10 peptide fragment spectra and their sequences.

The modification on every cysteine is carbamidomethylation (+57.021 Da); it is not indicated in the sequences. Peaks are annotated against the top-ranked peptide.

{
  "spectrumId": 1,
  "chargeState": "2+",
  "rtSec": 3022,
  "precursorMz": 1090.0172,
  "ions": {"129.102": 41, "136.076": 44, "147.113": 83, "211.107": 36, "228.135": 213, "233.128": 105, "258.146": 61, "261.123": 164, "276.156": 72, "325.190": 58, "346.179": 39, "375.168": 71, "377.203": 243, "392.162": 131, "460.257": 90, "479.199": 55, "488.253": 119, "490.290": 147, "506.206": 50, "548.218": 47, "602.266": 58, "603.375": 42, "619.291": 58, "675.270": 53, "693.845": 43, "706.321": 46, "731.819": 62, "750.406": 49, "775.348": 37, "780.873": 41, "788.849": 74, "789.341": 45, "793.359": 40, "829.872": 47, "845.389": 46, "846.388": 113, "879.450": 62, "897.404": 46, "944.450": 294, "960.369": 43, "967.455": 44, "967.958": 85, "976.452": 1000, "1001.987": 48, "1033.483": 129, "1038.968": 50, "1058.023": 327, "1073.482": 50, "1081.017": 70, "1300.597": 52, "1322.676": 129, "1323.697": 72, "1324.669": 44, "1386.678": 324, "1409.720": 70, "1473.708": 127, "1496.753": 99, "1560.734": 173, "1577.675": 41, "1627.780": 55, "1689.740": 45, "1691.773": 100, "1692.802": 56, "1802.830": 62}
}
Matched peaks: 147.113 y1 +K; 276.156 y2 +E; 377.203 y3 +T; 490.290 y4 +L; 603.375 y5 +I; 750.406 y6 +M[+15.9949]; 879.450 y7 +E; 1386.678 y11; 693.845 y11(2+); 1473.708 y12 +S; 1560.734 y13 +S; 780.873 y13(2+); 1691.773 y14 +M; 846.388 y14(2+); 976.452 y16(2+) +PY; 1033.483 y17(2+) +N; 228.135 b2 +IN; 325.190 b3 +P; 488.253 b4 +Y; 619.291 b5 +M; 706.321 b6 +S; 793.359 b7 +S; 1300.597 b11; 1689.740 b14 +EM[+15.9949]I; 845.389 b14(2+); 1802.830 b15 +L; 129.102 y1-H2O; 258.146 y2-H2O; 1322.676 y11-CH4SO; 1409.720 y12-CH4SO; 1496.753 y13-CH4SO; 1627.780 y14-CH4SO; 944.450 y16-CH4SO(2+); 967.455 y16-H2O(2+); 211.107 b2-NH3; 602.266 b5-NH3; 775.348 b7-H2O; 460.257 a4; 1058.023 p-CH4SO(2+); 1081.017 p-H2O(2+); 233.128 internal-PY-CO; 261.123 internal-PY; 375.168 internal-NPY; 392.162 internal-PYM; 479.199 internal-PYMS; 506.206 internal-NPYM; 136.076 imm(Y); 967.958 y16-H2O(2+) isotope
Best candidate: INPYMSSPCHIEM[+15.9949]ILTEK
Conf.: very high, 99%
Could also be: nothing close

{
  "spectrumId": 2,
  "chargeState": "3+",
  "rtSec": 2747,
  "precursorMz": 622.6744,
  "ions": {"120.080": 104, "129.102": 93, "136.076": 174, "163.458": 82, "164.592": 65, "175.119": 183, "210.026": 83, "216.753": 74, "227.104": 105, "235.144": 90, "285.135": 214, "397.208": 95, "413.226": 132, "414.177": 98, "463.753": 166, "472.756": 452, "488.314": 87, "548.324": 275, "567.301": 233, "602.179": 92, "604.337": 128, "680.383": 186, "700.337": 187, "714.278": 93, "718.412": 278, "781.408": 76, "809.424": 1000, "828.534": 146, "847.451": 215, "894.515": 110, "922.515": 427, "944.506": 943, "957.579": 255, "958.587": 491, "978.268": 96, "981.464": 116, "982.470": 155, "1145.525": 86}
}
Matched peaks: 175.119 y1 +R; 488.314 y4 +LSL; 718.412 y6 +TE; 847.451 y7 +E; 944.506 y8 +P; 472.756 y8(2+); 413.226 b3 +RQQ; 567.301 b5 +PG; 680.383 b6 +I; 809.424 b7 +E; 922.515 b8 +L; 463.753 y8-H2O(2+); 894.515 a8; 227.104 internal-PE; 397.208 internal-PGIE
Best candidate: RQQPGIELPETELSLR
Conf.: very high, 99%
Could also be: nothing close

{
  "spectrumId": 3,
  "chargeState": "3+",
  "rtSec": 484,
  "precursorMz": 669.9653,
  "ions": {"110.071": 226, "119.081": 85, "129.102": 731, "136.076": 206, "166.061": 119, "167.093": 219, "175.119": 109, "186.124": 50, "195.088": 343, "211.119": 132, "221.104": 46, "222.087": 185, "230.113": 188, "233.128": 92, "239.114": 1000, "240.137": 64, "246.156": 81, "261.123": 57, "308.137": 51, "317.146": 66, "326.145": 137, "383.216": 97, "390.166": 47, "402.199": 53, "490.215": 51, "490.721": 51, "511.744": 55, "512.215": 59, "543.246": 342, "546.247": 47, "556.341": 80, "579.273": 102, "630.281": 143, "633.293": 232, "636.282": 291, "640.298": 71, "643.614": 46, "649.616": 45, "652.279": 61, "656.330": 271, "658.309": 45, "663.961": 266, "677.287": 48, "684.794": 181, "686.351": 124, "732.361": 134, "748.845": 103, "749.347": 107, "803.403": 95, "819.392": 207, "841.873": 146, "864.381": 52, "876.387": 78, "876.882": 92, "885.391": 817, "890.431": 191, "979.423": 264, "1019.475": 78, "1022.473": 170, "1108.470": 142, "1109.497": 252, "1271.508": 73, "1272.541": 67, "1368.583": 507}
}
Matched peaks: 175.119 y1 +R; 246.156 y2 +A; 383.216 y3 +H; 543.246 y4 +C; 656.330 y5 +I; 819.392 y6 +Y; 979.423 y7 +C; 490.215 y7(2+); 1108.470 y8 +E; 1368.583 y10 +PY; 684.794 y10(2+); 748.845 y11(2+) +K; 841.873 y13(2+) +GE; 885.391 y14(2+) +S; 636.282 y15(3+) +H; 239.114 b2 +TH; 326.145 b3 +S; 512.215 b5 +GE; 640.298 b6 +K; 876.387 y14-H2O(2+); 876.882 y14-NH3(2+); 221.104 b2-H2O; 308.137 b3-H2O; 211.119 a2; 663.961 p-H2O(3+); 233.128 internal-PY-CO; 261.123 internal-PY; 390.166 internal-PYE; 402.199 internal-SGEK; 110.071 imm(H); 136.076 imm(Y); 490.721 y7(2+) isotope; 749.347 y11(2+) isotope
Best candidate: THSGEKPYECYICHAR
Conf.: very high, 99%
Could also be: nothing close

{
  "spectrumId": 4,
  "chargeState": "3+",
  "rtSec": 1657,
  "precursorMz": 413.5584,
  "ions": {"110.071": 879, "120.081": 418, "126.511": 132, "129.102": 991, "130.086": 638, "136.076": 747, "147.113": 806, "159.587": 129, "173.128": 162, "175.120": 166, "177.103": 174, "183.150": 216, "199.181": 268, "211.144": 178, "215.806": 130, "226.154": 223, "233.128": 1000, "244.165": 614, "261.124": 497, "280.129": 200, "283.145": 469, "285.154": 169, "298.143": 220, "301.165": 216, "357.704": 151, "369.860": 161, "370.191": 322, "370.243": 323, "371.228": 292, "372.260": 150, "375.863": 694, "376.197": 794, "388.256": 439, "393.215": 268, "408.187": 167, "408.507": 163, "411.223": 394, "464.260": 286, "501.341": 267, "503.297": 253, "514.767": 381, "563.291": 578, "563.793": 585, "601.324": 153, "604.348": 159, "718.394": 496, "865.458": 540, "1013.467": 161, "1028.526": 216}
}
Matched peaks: 147.113 y1 +K; 244.165 y2 +P; 372.260 y3 +K; 503.297 y4 +M; 604.348 y5 +T; 718.394 y6 +N; 865.458 y7 +F; 1028.526 y8 +Y; 514.767 y8(2+); 563.291 y9(2+) +P; 375.863 y9(3+); 211.144 b2 +LP; 129.102 y1-H2O; 130.086 y1-NH3; 226.154 y2-H2O; 183.150 a2; 120.081 imm(F); 136.076 imm(Y); 376.197 y9(3+) isotope; 563.793 y9(2+) isotope
Best candidate: LPYFNTMKPK
Conf.: very high, 99%
Could also be: nothing close

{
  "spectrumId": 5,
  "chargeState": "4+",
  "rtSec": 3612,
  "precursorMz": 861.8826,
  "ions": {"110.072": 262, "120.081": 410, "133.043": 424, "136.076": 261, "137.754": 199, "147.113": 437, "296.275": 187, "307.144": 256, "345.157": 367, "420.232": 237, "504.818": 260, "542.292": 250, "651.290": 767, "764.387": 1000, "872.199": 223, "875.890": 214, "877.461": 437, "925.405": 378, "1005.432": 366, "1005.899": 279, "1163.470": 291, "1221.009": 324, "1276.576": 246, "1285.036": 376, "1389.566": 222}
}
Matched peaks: 147.113 y1 +K; 307.144 y2 +C; 420.232 y3 +L; 651.290 y5 +CA; 764.387 y6 +I; 877.461 y7 +L; 925.405 b15(2+); 1005.432 b16(2+) +C; 110.072 imm(H); 133.043 imm(C(cam)); 136.076 imm(Y)
Best candidate: GLMCLEHEDEKVNMYCVTDDQLICALCK
Conf.: high, 90%
Could also be: nothing close

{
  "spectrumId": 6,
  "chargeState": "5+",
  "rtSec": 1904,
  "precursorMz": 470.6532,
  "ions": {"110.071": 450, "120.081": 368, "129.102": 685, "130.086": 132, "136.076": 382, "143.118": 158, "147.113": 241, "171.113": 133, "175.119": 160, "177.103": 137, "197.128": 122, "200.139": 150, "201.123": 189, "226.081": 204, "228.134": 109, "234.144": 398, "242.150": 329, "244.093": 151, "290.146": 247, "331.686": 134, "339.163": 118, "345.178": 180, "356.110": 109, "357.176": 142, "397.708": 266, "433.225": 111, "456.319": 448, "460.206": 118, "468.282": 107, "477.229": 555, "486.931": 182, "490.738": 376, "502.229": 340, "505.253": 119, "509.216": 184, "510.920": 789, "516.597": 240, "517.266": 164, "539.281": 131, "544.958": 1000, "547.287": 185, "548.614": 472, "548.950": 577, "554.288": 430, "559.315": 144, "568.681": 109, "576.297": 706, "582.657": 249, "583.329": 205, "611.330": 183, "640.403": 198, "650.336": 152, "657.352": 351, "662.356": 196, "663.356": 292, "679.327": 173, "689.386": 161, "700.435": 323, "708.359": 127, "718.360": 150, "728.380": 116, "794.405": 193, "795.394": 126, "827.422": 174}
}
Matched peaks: 147.113 y1 +K; 234.144 y2 +S; 477.229 y4 +NE; 576.297 y5 +V; 689.386 y6 +L; 657.352 b5; 794.405 b6 +H; 397.708 b6(2+); 433.225 b7(2+) +A; 490.738 b8(2+) +D; 547.287 b9(2+) +I; 611.330 b10(2+) +K; 516.597 b13(3+) +PDN; 554.288 b14(3+) +I; 129.102 y1-H2O; 130.086 y1-NH3; 345.178 y3-H2O; 460.206 y4-NH3; 708.359 b12-H2O(2+); 110.071 imm(H)
Best candidate: RCNILHADIKPDNILVNESK
Conf.: very high, 99%
Could also be: nothing close

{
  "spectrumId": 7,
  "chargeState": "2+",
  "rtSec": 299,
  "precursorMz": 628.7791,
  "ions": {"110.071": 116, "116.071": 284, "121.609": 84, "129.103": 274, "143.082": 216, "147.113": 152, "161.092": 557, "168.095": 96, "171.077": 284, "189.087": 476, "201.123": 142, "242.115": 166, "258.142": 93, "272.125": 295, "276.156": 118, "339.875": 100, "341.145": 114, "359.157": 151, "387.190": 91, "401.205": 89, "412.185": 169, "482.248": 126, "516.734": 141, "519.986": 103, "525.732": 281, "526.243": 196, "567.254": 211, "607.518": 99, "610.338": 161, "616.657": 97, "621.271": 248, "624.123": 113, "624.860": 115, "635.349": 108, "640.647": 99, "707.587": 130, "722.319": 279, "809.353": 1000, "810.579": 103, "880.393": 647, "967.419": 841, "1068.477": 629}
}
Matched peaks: 147.113 y1 +K; 276.156 y2 +E; 621.271 y5 +SEE; 722.319 y6 +T; 809.353 y7 +S; 880.393 y8 +A; 967.419 y9 +S; 1068.477 y10 +T; 189.087 b2 +ST; 129.103 y1-H2O; 258.142 y2-H2O; 387.190 y3-H2O; 525.732 y10-H2O(2+); 171.077 b2-H2O; 272.125 b3-H2O; 359.157 b4-H2O; 161.092 a2
Best candidate: STTSASTSEEEK
Conf.: very high, 99%
Could also be: nothing close

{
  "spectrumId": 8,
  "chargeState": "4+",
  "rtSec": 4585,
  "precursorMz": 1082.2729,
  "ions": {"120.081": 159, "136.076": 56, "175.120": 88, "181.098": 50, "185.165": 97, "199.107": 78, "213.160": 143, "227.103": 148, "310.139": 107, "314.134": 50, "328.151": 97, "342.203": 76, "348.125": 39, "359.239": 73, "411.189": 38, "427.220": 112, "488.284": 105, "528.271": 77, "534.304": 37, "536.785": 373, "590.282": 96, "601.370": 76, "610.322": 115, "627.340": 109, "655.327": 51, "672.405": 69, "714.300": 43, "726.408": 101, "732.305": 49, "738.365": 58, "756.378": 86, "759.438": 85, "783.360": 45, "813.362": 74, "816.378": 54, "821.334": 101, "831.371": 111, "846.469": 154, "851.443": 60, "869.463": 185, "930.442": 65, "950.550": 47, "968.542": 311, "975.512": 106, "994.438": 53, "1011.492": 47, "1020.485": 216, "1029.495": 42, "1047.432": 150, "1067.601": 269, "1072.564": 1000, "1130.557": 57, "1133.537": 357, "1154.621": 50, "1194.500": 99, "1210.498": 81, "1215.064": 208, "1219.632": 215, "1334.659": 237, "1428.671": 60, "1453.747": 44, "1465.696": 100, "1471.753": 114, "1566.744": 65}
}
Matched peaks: 175.120 y1 +R; 359.239 y3 +AL; 488.284 y4 +E; 601.370 y5 +I; 672.405 y6 +A; 759.438 y7 +S; 846.469 y8 +S; 975.512 y9 +E; 1072.564 y10 +P; 536.785 y10(2+); 1219.632 y11 +F; 610.322 y11(2+); 1334.659 y12 +D; 1465.696 y13 +M; 1566.744 y14 +T; 1020.485 y19(2+); 1133.537 y21(2+) +PE; 1215.064 y22(2+) +Y; 213.160 b2 +VL; 342.203 b3 +E; 655.327 b6 +PSE; 756.378 b7 +T; 869.463 b8 +L; 1067.601 b10 +VV; 1154.621 b11 +S; 1471.753 b14 +SET; 528.271 y10-NH3(2+); 738.365 b7-H2O; 1453.747 b14-H2O; 185.165 a2; 627.340 a6; 181.098 internal-TP-H2O; 199.107 internal-TP; 227.103 internal-EP; 310.139 internal-ETP-H2O; 314.134 internal-EPS; 328.151 internal-ETP; 348.125 internal-TMD; 411.189 internal-PEPS; 427.220 internal-LEPS; 590.282 internal-PTEVY; 120.081 imm(F); 136.076 imm(Y)
Best candidate: VLEPSETLVVSSETPTEVYPEPSTSTTMDFPESSAIEALR
Conf.: very high, 99%
Could also be: nothing close

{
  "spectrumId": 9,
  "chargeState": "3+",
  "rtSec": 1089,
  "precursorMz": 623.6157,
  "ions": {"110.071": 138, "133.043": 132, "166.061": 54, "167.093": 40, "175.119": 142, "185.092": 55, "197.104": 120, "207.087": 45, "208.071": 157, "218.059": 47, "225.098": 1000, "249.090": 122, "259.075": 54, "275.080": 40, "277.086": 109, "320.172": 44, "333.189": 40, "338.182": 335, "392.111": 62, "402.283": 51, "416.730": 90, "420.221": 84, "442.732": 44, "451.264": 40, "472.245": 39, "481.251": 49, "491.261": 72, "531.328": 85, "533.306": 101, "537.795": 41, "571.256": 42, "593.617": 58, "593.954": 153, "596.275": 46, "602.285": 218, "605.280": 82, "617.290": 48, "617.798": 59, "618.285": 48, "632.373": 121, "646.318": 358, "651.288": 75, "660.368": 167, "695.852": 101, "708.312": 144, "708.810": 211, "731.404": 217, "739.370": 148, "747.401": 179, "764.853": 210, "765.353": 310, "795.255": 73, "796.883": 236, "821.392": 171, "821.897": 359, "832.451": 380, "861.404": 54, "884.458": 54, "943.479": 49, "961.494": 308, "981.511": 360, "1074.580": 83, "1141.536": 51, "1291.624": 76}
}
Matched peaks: 175.119 y1 +R; 402.283 y3 +VK; 531.328 y4 +E; 660.368 y5 +E; 731.404 y6 +A; 832.451 y7 +T; 416.730 y7(2+); 961.494 y8 +E; 481.251 y8(2+); 1074.580 y9 +L; 537.795 y9(2+); 1291.624 y11 +GC; 646.318 y11(2+); 695.852 y12(2+) +V; 739.370 y13(2+) +S; 796.883 y14(2+) +D; 861.404 y15(2+) +E; 277.086 b2 +M[+15.9949]E; 392.111 b3 +D; 795.255 b7; 943.479 y8-H2O; 472.245 y8-H2O(2+); 259.075 b2-H2O; 249.090 a2; 602.285 p-CH4SO(3+); 133.043 imm(C(cam))
Best candidate: M[+15.9949]EDSVGCLETAEEVKR
Conf.: very high, 99%
Could also be: nothing close

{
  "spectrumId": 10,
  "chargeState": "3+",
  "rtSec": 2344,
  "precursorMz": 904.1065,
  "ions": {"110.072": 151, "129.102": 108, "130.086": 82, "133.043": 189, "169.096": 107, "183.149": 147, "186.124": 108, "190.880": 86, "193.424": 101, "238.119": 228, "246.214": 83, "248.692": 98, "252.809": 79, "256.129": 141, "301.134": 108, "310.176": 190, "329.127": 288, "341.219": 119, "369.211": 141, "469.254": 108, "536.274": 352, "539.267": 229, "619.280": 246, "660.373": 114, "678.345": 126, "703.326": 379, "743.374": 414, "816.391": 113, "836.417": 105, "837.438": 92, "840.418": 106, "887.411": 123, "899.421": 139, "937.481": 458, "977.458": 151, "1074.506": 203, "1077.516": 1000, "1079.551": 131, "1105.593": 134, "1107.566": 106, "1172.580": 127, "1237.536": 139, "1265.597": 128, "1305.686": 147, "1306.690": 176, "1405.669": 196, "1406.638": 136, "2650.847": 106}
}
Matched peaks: 310.176 y2 +YK; 536.274 y4 +PE; 678.345 y6 +AA; 836.417 y8 +SA; 1077.516 y11 +PGS; 539.267 y11(2+); 1237.536 y12 +C; 619.280 y12(2+); 703.326 y14(2+) +PA; 977.458 y20(2+); 1074.506 y22(2+) +PP; 256.129 b3 +ASP; 369.211 b4 +L; 660.373 b7 +PPP; 1105.593 b12; 1305.686 b14 +AE; 129.102 y1-H2O; 130.086 y1-NH3; 238.119 b3-H2O; 341.219 a4; 169.096 internal-PA; 329.127 internal-PAC; 133.043 imm(C(cam)); 1306.690 b14 isotope
Best candidate: ASPLPPPPPPPGAEPACPGSSAAAPEYK
Conf.: high, 90%
Could also be: nothing close

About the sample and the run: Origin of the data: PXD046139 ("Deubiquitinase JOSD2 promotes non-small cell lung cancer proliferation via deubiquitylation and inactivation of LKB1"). Sampled organism(s): Homo sapiens. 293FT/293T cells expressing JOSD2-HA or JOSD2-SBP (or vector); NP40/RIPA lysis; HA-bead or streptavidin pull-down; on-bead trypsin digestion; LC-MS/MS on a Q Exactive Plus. Recorded for this sample: material: cell lysate affinity pull-down. Digestion enzyme: trypsin. Fragmentation by HCD; spectra measured on Q Exactive Plus.